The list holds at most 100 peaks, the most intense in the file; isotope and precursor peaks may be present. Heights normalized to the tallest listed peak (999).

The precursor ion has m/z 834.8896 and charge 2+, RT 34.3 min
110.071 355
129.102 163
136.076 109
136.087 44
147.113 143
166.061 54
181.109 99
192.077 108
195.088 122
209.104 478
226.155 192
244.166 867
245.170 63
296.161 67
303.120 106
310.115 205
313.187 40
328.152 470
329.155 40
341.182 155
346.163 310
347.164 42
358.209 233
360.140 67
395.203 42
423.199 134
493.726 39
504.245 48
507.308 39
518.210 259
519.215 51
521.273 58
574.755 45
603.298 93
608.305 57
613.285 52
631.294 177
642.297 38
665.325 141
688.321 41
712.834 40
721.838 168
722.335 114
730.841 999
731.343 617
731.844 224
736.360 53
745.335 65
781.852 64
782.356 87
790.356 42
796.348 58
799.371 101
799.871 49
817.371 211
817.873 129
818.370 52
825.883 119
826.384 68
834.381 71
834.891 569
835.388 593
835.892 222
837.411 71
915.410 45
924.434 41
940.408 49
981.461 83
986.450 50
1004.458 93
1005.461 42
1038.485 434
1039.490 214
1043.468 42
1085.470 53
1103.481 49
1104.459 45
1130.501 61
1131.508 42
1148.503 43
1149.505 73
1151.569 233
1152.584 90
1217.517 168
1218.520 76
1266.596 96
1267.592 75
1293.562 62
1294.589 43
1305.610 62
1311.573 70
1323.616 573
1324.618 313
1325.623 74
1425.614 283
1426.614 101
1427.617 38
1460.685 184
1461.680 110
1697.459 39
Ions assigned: 147.113 y1, 244.166 y2, 358.209 y3, 521.273 y4, 608.305 y5, 665.325 y6, 736.360 y7, 837.411 y8, 924.434 y9, 981.461 y10, 1038.485 y11, 1151.569 y12, 1266.596 y13, 1323.616 y14, 1460.685 y15, 730.841 y15++, 799.371 y16++, 209.104 b2, 346.163 b3, 518.210 b5, 631.294 b6, 688.321 b7, 745.335 b8, 1004.458 b11, 1148.503 b13, 574.755 b13++, 1311.573 b14, 1425.614 b15, 129.102 y1-H2O, 226.155 y2-H2O, 341.182 y3-NH3, 504.245 y4-NH3, 1305.610 y14-H2O, 721.838 y15-H2O++, 328.152 b3-H2O, 613.285 b6-H2O, 915.410 b10-H2O, 986.450 b11-H2O, 493.726 b11-H2O++, 1043.468 b12-H2O, 1130.501 b13-H2O, 1293.562 b14-H2O, 181.109 a2, 603.298 a6, 825.883 prec-H2O++, 834.891 prec++, 195.088 int HG, 310.115 int HGD, 423.199 int HGDI, 110.071 H immonium, 136.076 Y immonium, 245.170 y2 13C, 329.155 b3-H2O 13C, 347.164 b3 13C, 519.215 b5 13C, 722.335 y15-H2O++ 13C, 731.343 y15++ 13C, 731.844 y15++ 13C2, 799.871 y16++ 13C, 826.384 prec-H2O++ 13C, 835.388 prec++ 13C, 835.892 prec++ 13C2, 1005.461 b11 13C, 1039.490 y11 13C, 1131.508 b13-H2O 13C, 1267.592 y13 13C, 1324.618 y14 13C, 1325.623 y14 13C2, 1426.614 b15 13C, 1427.617 b15 13C2, 1461.680 y15 13C
Top hit: AHHGDIGGSTAGSYNPK
Conf.: firm
Modified residues: none | Formula: C70H105N23O25 | Calculated monoisotopic mass: 1667.7652 Da | Protein: Hydantoinase B/oxoprolinase family protein (GQ588_10240, A0A857DKR5) | Order not shown by the fragments: none

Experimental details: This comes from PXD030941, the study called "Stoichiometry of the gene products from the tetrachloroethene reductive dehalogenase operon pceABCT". Sample species: Dehalobacter restrictus. Sonication lysis, ultracentrifugation into soluble and membrane fractions, RapiGest, reduction/alkylation, Trypsin/LysC digestion, C18 stage tip; nanoLC C18 150 min gradient on Orbitrap Exploris 480, DDA top10 HCD. Proteolysis was carried out with trypsin. Fragment spectra were generated by HCD and measured on Orbitrap Exploris 480.